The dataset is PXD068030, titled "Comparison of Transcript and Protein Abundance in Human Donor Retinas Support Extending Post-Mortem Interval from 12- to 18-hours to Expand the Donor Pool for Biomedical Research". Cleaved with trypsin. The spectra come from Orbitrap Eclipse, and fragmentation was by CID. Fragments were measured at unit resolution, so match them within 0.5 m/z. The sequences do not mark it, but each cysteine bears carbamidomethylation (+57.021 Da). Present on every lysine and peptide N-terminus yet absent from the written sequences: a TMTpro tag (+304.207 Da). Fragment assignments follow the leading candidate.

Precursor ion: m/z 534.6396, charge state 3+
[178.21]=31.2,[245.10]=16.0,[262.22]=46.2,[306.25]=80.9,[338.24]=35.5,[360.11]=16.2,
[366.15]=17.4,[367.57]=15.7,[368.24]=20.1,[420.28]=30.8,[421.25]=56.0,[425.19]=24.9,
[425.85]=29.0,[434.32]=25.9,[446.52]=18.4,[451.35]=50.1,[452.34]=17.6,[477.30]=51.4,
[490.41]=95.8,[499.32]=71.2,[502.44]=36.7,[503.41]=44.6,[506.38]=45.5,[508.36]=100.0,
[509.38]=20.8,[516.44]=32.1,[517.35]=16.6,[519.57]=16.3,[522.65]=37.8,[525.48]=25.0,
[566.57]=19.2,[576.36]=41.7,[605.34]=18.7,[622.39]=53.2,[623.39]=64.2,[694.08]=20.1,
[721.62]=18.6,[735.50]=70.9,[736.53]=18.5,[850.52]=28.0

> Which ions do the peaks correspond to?
y5^2+ or y1-NH3 (434.32); y1 (451.35); b6^2+ (490.41); y2 (508.36); y3-H2O (605.34); b3 (622.39); y3 (623.39); b4 (735.50); b4 M+1 (736.53); b5 (850.52)

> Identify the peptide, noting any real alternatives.
FGLLDEDGK (prob. 99%)

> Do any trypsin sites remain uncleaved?
No missed cleavages.

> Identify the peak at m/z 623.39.
m/z 623.39 is identified as y3, representing the last 3 residues (DGK), charge 1+.

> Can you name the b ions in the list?
b3, b4, b5 and b6.